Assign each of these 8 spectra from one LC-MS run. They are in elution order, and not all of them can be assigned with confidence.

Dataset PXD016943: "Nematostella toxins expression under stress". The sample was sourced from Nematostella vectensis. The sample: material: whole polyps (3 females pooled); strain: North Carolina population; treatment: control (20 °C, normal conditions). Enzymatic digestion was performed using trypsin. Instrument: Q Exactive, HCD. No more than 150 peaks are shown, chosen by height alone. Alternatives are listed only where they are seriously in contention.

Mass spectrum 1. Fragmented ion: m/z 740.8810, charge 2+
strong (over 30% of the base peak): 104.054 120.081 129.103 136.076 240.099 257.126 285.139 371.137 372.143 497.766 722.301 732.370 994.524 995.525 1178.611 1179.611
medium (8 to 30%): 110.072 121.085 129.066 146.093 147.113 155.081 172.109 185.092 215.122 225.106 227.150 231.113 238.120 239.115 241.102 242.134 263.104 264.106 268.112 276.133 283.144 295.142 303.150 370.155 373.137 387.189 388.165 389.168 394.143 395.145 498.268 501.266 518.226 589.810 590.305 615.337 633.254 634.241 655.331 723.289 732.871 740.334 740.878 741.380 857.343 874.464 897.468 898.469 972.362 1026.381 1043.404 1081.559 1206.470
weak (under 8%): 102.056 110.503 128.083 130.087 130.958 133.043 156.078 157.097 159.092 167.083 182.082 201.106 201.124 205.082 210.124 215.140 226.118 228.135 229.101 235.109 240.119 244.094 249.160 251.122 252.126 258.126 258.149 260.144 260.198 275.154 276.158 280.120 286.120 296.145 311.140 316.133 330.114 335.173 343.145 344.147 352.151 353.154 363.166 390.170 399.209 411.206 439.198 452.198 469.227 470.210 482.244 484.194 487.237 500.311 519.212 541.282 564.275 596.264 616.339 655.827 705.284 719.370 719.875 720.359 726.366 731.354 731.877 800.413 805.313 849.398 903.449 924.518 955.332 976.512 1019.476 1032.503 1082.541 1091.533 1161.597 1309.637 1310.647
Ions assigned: 147.113 y1 +K, 615.337 y5, 800.413 y7 +GQ, 897.468 y8 +P, 994.524 y9 +P, 497.766 y9++, 1081.559 y10 +S, 541.282 y10++, 1178.611 y11 +P, 589.810 y11++, 655.331 y12++ +M, 172.109 b1 +[Carbamyl]-K, 303.150 b2 +M, 487.237 b4 +PS, 482.244 b9++, 129.103 y1-H2O, 130.087 y1-NH3, 258.149 y2-H2O, 387.189 y3-H2O, 726.366 y6-NH3, 976.512 y9-H2O, 1161.597 y11-NH3, 285.139 b2-H2O, 286.120 b2-NH3, 469.227 b4-H2O, 470.210 b4-NH3, 720.359 b7-H2O, 849.398 b8-NH3, 275.154 a2, 731.877 parent-H2O++, 732.370 parent-NH3++, 740.878 parent++, 283.144 PGQ internal, 316.133 MPS internal, 102.056 imm. E, 104.054 imm. M, 498.268 y9++ isotope, 616.339 y5 isotope, 655.827 y12++ isotope, 732.871 parent-NH3++ isotope, 741.380 parent++ isotope, 898.469 y8 isotope, 995.525 y9 isotope, 1179.611 y11 isotope
Best match: [Carbamyl]-KMPSPPGQPLEEK
Conf.: 90%

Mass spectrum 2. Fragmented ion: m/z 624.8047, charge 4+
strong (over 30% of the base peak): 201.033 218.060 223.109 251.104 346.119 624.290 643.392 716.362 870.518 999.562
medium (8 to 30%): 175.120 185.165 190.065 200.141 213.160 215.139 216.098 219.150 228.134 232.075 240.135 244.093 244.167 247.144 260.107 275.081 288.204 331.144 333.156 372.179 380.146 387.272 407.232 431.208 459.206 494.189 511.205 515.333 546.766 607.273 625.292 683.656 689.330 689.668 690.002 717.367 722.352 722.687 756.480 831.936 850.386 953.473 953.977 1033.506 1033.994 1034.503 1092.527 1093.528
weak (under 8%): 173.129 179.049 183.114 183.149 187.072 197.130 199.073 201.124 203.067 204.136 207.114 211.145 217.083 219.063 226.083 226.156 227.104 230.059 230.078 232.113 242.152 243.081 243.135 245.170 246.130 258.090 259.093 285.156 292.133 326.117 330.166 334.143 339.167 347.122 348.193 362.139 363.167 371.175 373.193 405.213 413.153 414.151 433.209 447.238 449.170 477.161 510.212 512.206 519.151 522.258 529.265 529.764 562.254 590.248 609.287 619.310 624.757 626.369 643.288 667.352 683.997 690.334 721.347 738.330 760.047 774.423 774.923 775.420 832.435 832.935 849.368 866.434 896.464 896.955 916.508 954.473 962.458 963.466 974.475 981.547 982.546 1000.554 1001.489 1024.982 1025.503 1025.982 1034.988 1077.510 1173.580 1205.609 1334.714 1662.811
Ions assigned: 244.167 y2 +PK, 407.232 y3 +Y, 522.258 y4 +D, 609.287 y5 +S, 738.330 y6 +E, 866.434 y7 +K, 1092.527 y9 +PE, 546.766 y9++, 1205.609 y10 +L, 667.352 y11++ +K, 774.423 y13++ +TI, 831.936 y14++ +D, 896.464 y15++ +E, 953.473 y16++ +N, 1033.506 y17++ +C[Carbamidomethyl], 689.330 y17+++, 722.352 y18+++ +V, 760.047 y19+++ +L, 218.060 b2 +GC[Carbamidomethyl], 331.144 b3 +L, 590.248 b5 +VC[Carbamidomethyl], 226.156 y2-H2O, 1024.982 y17-NH3++, 190.065 a2, 330.166 DTI internal, 373.193 C[Carbamidomethyl]LV internal, 519.151 C[Carbamidomethyl]NED internal, 219.063 b2 isotope, 245.170 y2 isotope, 689.668 y17+++ isotope, 690.002 y17+++ 2nd isotope, 690.334 y17+++ 3rd isotope, 722.687 y18+++ isotope, 774.923 y13++ isotope, 775.420 y13++ 2nd isotope, 832.435 y14++ isotope, 832.935 y14++ 2nd isotope, 953.977 y16++ isotope, 954.473 y16++ 2nd isotope, 1093.528 y9 isotope
Best match: GC[Carbamidomethyl]LVC[Carbamidomethyl]NEDTIKLPEKESDYPK at M+1
Conf.: 90%
Not ruled out: GC[Carbamidomethyl]LVC[Carbamidomethyl]N[Deamidated]EDTIKLPEKESDYPK [5%]
The 1 Da shift has two readings: isotope or deamidation.

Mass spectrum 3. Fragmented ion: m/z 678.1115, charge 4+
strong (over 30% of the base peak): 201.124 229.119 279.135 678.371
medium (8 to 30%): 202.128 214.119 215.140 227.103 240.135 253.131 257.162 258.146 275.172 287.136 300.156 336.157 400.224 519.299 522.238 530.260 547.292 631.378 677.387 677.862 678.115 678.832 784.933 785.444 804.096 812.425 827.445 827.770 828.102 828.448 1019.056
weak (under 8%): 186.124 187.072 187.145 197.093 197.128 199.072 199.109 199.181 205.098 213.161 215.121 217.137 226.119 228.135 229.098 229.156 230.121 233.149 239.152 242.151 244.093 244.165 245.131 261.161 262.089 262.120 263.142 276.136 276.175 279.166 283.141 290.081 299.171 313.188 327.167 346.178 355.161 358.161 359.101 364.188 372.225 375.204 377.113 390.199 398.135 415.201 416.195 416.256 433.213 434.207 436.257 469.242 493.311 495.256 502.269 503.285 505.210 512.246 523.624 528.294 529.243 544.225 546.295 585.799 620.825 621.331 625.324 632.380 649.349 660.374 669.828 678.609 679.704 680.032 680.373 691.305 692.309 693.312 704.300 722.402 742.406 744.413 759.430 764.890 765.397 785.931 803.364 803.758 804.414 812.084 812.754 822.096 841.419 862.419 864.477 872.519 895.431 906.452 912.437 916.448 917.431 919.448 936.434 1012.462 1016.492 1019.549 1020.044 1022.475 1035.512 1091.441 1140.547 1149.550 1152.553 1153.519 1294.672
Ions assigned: 275.172 y2 +QK, 390.199 y3 +D, 503.285 y4 +L, 631.378 y5 +K, 759.430 y6 +Q, 872.519 y7 +L, 493.311 y8++ +L, 372.225 y9+++ +E, 784.933 y13++, 523.624 y13+++, 1019.056 y17++, 722.402 y18+++ +K, 803.758 y20+++ +DE, 827.445 y21+++ +A, 229.119 b2 +DL, 300.156 b3 +A, 544.225 b5 +DE, 1012.462 b9, 1140.547 b10 +K, 862.419 b15++, 812.084 b21+++, 257.162 y2-H2O, 258.146 y2-NH3, 742.406 y6-NH3, 201.124 a2, 677.862 parent++++, 358.161 EID internal, 469.242 KPEN internal, 202.128 a2 isotope, 230.121 b2 isotope, 276.175 y2 isotope, 632.380 y5 isotope, 678.115 parent++++ isotope, 678.371 parent++++ 2nd isotope, 804.096 y20+++ isotope, 812.425 b21+++ isotope, 812.754 b21+++ 2nd isotope, 1019.549 y17++ isotope, 1020.044 y17++ 2nd isotope
Best match: DLADEKPENKPEIDELLQKLDQK at M+1
Conf.: 99%

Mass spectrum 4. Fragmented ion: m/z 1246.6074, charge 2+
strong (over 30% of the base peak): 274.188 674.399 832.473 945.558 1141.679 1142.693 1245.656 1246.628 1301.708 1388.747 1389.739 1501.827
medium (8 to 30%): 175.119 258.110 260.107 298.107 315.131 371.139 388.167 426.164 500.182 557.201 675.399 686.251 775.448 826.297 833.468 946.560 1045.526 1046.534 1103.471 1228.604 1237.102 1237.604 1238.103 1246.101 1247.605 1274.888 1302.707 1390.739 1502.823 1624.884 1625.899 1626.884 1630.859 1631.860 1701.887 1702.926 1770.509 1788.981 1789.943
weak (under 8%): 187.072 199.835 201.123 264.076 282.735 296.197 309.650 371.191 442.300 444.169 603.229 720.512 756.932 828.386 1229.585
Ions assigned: 175.119 y1 +R, 274.188 y2 +V, 674.399 y6, 775.448 y7 +T, 832.473 y8 +G, 945.558 y9 +L, 1141.679 y11 +PV, 1301.708 y12 +C[Carbamidomethyl], 1388.747 y13 +S, 1501.827 y14 +L, 1630.859 y15 +E, 1701.887 y16 +A, 260.107 b2 +QM, 388.167 b3 +Q, 1103.471 b10, 371.139 b3-NH3, 500.182 b4-NH3, 557.201 b5-NH3, 686.251 b6-NH3, 1237.102 parent-H2O++, 1237.604 parent-NH3++, 1246.101 parent++, 187.072 EG internal, 201.123 LS internal, 258.110 QE internal, 315.131 QEG internal, 675.399 y6 isotope, 946.560 y9 isotope, 1238.103 parent-NH3++ isotope, 1302.707 y12 isotope, 1389.739 y13 isotope, 1390.739 y13 2nd isotope, 1502.823 y14 isotope, 1631.860 y15 isotope
Best match: QMQEGESAELSC[Carbamidomethyl]PVLGTGPFVVR at M+1
Conf.: 99%

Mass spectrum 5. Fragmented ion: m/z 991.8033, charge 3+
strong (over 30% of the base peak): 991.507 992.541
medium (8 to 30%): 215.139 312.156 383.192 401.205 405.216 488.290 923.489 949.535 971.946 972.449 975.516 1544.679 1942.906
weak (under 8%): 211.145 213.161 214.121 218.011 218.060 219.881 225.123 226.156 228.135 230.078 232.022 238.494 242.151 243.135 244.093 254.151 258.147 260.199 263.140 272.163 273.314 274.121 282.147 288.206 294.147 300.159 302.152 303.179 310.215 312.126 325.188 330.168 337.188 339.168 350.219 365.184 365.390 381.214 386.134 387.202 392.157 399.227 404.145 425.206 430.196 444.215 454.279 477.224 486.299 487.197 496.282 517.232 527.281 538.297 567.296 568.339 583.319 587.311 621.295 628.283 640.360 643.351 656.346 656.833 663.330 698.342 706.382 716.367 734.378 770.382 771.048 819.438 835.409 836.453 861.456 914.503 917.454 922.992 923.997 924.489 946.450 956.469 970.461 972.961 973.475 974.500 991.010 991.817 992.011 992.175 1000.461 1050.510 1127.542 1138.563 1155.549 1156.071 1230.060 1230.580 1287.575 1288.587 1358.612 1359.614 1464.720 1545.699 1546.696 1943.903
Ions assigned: 260.199 y2 +LK, 454.279 y4 +GH, 640.360 y5 +W, 956.469 y8 +NDS, 1287.575 y11 +C[Carbamidomethyl]GN, 1358.612 y12 +A, 1544.679 y13 +W, 1942.906 y17, 971.946 y17++, 1230.060 y22++, 243.135 b2 +EL, 330.168 b3 +S, 401.205 b4 +A, 225.123 b2-H2O, 312.156 b3-H2O, 383.192 b4-H2O, 496.282 b5-H2O, 583.319 b6-H2O, 698.342 b7-NH3, 215.139 a2, 254.151 LSA-H2O internal, 272.163 LSA internal, 282.147 PTT-H2O internal, 300.159 PTT internal, 387.202 TVW internal, 399.227 SIPT internal, 404.145 SNDS internal, 430.196 LSND internal, 656.346 PTTVWA internal, 972.449 y17++ isotope, 1288.587 y11 isotope, 1359.614 y12 isotope, 1943.903 y17 isotope
Best match: ELSALSNDSIPTTVWAC[Carbamidomethyl]GNNDSWGHLK at M+1
Conf.: 80%
Not ruled out: ELSALSN[Deamidated]DSIPTTVWAC[Carbamidomethyl]GNNDSWGHLK [15%]
The 1 Da shift has two readings: isotope or deamidation.

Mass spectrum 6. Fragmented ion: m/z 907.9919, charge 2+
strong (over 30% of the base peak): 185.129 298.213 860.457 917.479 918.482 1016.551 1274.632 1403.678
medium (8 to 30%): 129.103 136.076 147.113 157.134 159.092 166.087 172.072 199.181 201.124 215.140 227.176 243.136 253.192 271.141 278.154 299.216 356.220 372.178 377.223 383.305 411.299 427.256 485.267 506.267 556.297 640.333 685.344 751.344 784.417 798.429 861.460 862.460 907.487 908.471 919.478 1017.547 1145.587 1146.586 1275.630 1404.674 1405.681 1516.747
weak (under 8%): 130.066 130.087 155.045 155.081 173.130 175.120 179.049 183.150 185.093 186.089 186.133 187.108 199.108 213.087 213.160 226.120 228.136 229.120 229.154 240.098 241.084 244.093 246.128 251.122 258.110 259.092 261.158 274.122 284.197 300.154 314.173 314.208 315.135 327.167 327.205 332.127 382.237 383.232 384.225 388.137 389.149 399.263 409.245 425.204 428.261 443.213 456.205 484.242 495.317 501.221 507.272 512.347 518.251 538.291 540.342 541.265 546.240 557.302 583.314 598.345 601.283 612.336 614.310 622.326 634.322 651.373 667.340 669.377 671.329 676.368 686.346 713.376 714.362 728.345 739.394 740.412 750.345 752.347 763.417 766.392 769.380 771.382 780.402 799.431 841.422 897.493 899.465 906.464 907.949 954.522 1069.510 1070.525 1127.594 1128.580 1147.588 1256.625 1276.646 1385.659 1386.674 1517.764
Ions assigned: 147.113 y1 +K, 278.154 y2 +M, 377.223 y3 +V, 506.267 y4 +E, 676.368 y6 +GI, 860.457 y8 +PS, 917.479 y9 +G, 1016.551 y10 +V, 1145.587 y11 +E, 1274.632 y12 +E, 1403.678 y13 +E, 1516.747 y14 +L, 185.129 b2 +LA, 298.213 b3 +L, 411.299 b4 +L, 540.342 b5 +E, 669.377 b6 +E, 798.429 b7 +E, 897.493 b8 +V, 954.522 b9 +G, 129.103 y1-H2O, 130.087 y1-NH3, 899.465 y9-H2O, 1127.594 y11-H2O, 1256.625 y12-H2O, 1385.659 y13-H2O, 651.373 b6-H2O, 157.134 a2, 383.305 a4, 512.347 a5, 907.487 parent++, 155.081 GP internal, 185.093 PS internal, 199.181 LL-CO internal, 201.124 EV-CO internal, 215.140 LE-CO internal, 227.176 LL internal, 229.120 EV internal, 241.084 EE-H2O internal, 243.136 LE internal, 259.092 EE internal, 300.154 GIE internal, 356.220 LLE internal, 372.178 LEE internal, 388.137 EEE internal, 427.256 ALLE internal, 484.242 PSGIE internal, 501.221 LEEE internal, 583.314 PSGIEV internal, 186.133 b2 isotope, 299.216 b3 isotope, 428.261 ALLE internal isotope, 507.272 y4 isotope, 799.431 b7 isotope, 861.460 y8 isotope, 862.460 y8 2nd isotope, 918.482 y9 isotope, 919.478 y9 2nd isotope, 1017.547 y10 isotope, 1146.586 y11 isotope, 1147.588 y11 2nd isotope, 1275.630 y12 isotope, 1386.674 y13-H2O isotope, 1404.674 y13 isotope, 1405.681 y13 2nd isotope
Best match: LALLEEEVGPSGIEVMK at M+1
Conf.: 99%

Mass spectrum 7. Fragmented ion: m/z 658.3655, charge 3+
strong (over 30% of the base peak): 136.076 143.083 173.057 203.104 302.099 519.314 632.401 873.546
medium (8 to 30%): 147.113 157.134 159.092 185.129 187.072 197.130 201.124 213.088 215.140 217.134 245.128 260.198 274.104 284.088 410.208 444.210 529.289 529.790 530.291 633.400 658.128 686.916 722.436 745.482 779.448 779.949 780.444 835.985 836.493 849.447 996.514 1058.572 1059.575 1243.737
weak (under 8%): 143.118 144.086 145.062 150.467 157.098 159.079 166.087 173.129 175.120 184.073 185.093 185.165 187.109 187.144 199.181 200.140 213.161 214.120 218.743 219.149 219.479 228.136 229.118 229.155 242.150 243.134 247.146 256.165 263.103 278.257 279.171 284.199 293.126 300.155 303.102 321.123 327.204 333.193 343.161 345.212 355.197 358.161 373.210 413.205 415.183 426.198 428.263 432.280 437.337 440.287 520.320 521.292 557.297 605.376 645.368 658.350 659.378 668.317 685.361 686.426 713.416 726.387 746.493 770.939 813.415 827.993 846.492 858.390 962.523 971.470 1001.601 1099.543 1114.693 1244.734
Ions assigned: 147.113 y1 +K, 260.198 y2 +L, 432.280 y4 +TA, 519.314 y5 +S, 632.401 y6 +L, 745.482 y7 +I, 873.546 y8 +Q, 1001.601 y9 +Q, 1114.693 y10 +L, 1243.737 y11 +E, 686.426 y12++ +K, 779.448 y14++ +DA, 835.985 y15++ +I, 173.057 b2 +DG, 302.099 b3 +E, 415.183 b4 +I, 858.390 b8, 971.470 b9 +L, 1099.543 b10 +Q, 428.263 y8-H2O++, 713.416 y13-NH3++, 770.939 y14-NH3++, 284.088 b3-H2O, 145.062 a2, 274.104 a3, 300.155 GEI internal, 358.161 EID internal, 373.210 LSTA internal, 444.210 DAKE internal, 303.102 b3 isotope, 520.320 y5 isotope, 633.400 y6 isotope, 779.949 y14++ isotope, 836.493 y15++ isotope, 1244.734 y11 isotope
Best match: DGEIDAKELQQILSTALK at M+1
Conf.: 99%

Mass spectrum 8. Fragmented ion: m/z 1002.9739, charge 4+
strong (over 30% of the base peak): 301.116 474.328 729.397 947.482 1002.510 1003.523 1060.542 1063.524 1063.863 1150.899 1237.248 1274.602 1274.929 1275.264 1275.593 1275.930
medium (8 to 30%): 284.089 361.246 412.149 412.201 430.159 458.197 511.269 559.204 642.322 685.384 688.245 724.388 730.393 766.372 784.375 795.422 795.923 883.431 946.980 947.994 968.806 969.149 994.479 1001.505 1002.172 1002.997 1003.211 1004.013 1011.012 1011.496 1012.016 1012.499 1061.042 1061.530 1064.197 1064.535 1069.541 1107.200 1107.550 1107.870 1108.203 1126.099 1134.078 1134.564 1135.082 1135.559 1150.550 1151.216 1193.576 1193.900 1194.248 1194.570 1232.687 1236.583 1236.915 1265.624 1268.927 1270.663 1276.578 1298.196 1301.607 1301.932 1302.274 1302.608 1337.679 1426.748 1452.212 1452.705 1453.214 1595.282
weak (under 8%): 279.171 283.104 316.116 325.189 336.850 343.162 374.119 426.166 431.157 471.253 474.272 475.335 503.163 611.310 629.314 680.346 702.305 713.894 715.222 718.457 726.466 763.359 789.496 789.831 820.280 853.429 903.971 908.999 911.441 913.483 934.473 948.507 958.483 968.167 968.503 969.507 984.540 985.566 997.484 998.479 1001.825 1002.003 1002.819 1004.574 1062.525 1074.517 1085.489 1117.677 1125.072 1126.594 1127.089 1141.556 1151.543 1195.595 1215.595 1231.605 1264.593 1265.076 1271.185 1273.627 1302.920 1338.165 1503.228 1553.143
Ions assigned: 361.246 y3 +LTK, 474.328 y4 +L, 718.457 y6 +MI, 789.496 y7 +A, 1117.677 y10 +LNT, 1232.687 y11 +D, 685.384 y12++ +H, 713.894 y13++ +G, 795.422 y14++ +Y, 946.980 y17++ +STD, 1011.012 y18++ +Q, 1060.542 y19++ +V, 1134.078 y20++ +F, 1215.595 y21++ +Y, 1452.212 y25++, 1063.524 y27+++ +WV, 1107.200 y28+++ +M, 1274.602 y32+++, 301.116 b3 +NAD, 430.159 b4 +E, 559.204 b5 +E, 688.245 b6 +E, 1125.072 y20-H2O++, 1264.593 y22-NH3++, 283.104 b3-H2O, 284.089 b3-NH3, 412.149 b4-H2O, 316.116 ADE internal, 343.162 DLN internal, 374.119 DEE internal, 426.166 DYF internal, 503.163 DEEE internal, 475.335 y4 isotope, 795.923 y14++ isotope, 947.482 y17++ isotope, 1061.042 y19++ isotope, 1063.863 y27+++ isotope, 1064.197 y27+++ 2nd isotope, 1064.535 y27+++ 3rd isotope, 1274.929 y32+++ isotope, 1275.264 y32+++ 2nd isotope, 1275.593 y32+++ 3rd isotope, 1452.705 y25++ isotope, 1453.214 y25++ 2nd isotope
Best match: NADEEEMWVTEKDYFVQSTDYGHDLNTAMILLTK at M+2
Conf.: 99%